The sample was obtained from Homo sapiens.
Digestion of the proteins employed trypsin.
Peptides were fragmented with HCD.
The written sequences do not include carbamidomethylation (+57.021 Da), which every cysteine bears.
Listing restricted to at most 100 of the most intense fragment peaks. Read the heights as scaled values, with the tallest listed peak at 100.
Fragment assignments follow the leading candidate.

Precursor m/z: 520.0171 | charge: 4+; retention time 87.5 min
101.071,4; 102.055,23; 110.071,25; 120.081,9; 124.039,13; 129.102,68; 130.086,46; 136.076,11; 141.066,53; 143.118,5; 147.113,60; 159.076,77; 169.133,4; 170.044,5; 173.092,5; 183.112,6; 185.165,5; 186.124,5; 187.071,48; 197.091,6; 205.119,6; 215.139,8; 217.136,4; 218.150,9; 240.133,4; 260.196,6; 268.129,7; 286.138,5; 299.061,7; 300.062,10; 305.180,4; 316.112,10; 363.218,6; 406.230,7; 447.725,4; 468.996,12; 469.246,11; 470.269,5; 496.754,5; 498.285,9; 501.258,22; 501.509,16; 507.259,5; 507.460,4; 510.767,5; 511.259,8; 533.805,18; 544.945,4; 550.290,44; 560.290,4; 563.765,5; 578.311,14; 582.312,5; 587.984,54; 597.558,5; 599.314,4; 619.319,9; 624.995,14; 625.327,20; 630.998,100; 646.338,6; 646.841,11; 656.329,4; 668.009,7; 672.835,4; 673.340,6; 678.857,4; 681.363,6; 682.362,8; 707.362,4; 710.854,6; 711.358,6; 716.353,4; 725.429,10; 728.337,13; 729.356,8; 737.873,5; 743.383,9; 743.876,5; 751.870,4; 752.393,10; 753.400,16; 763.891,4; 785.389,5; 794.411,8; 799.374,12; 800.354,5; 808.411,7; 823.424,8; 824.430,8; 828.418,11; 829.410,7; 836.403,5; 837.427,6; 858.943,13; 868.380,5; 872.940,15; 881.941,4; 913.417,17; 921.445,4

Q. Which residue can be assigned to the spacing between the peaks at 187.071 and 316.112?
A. The peaks are 129.041 apart, matching glutamine (Q) with deamidation with residue mass 129.043.

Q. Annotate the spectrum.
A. y1 +K at 147.113 | y2 +A at 218.150 | y3 +S at 305.180 | y4 +T at 406.230 | y7 +FFE at 829.410 | y10(2+) +GIR at 578.311 | y11(2+) +H at 646.841 | y12(2+) +E at 711.358 | y14(3+) +AR at 550.290 | y15(3+) +I at 587.984 | y16(3+) +Q(+0.98) at 630.998 | b2 +GE at 187.071 | b3 +Q(+0.98) at 316.112 | b6 +IAR at 656.329 | y1-H2O at 129.102 | y1-NH3 at 130.086 | b16-H2O(2+) at 921.445 | a2 at 159.076 | internal Q(+0.98)IAR at 470.269 | immonium E at 102.055 | immonium H at 110.071 | immonium F at 120.081

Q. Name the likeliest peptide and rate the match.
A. GEQ(+0.98)IAREHGIRFFETSAK
P(correct): 95%

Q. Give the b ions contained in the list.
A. b2, b3 and b6.

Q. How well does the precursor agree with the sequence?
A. Computed m/z 520.0170, giving +0.2 ppm error.